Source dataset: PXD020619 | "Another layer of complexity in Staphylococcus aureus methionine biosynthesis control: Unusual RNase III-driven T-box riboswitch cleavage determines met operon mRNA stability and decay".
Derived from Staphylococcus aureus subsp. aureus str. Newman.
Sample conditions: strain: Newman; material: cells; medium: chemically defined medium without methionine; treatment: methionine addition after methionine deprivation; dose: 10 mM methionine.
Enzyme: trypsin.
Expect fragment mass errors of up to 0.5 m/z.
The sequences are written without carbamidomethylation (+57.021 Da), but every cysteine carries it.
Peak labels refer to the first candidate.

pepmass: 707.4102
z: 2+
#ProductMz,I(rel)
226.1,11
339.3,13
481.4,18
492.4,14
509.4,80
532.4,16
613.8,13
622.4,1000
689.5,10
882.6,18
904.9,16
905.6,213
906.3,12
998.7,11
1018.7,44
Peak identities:
- 532.4: y4
- 905.6: y7 +PYI
- 1018.7: y8 +L
- 622.4: y10++ +PQ
- 509.4: b5
- 882.6: b8 +PYI
- 492.4: b5-NH3
Candidate peptides:
- GLPQLPYISFLR(+10) (confidence 90%)
PTMs: a heavy SILAC label on R12
Calculated mass: 1412.8055 Da
Mass error: +0.2 ppm
Cleavages seen: 4 of 11
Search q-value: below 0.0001
From protein: D-alanine--D-alanine ligase (ddl, A6QIS7)
Protein's organism: Staphylococcus aureus
Residues whose order the peaks leave open: G1-L2, P3-Q4, P6-I8, S9-R12